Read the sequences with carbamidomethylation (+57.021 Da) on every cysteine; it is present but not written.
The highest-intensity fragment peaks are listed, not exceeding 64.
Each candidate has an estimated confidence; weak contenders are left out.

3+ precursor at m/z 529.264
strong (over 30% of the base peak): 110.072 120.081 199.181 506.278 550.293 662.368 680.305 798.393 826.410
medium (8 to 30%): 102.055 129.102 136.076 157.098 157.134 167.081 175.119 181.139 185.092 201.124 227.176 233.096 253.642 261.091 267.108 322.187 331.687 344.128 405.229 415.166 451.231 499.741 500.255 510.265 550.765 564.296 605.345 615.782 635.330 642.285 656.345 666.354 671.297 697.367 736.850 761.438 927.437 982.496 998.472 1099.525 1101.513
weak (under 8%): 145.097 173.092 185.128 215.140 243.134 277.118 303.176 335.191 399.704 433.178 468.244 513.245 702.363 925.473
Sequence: LIEMTAEYACTRK (confidence 99%)
Chemical formula: C67H112N18O22S2 | Protein match: Complex I assembly factor ACAD9, mitochondrial (ACAD9, Q9H845) | Position in protein: 318-330 | Species: Homo sapiens | Neutral mass: 1584.770 Da
What each peak is: 564.30 y4, 635.33 y5 +A, 798.39 y6 +Y, 399.70 y6 2+, 927.44 y7 +E, 998.47 y8 +A, 499.74 y8 2+, 1099.53 y9 +T, 615.78 y10 2+ +M, 680.31 y11 2+ +E, 736.85 y12 2+ +I, 227.18 b2 +LI, 129.10 y1-H2O, 671.30 y11-H2O 2+, 199.18 a2, 433.18 EMTA internal, 102.06 imm. E, 136.08 imm. Y

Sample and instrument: The specimen is from Homo sapiens. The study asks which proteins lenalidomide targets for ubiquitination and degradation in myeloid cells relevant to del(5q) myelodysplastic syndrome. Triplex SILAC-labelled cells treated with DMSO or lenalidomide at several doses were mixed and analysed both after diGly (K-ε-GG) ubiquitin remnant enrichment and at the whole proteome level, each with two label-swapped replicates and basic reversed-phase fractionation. Sample conditions: extract: whole proteome; method: triplex SILAC (light/medium/heavy), basic reversed-phase fractionation, Q Exactive; silac mix: light DMSO, medium lenalidomide 1 uM, heavy lenalidomide 10 uM; fraction: 09. The peptides come from proteins digested with trypsin. Fragment ions were generated by HCD.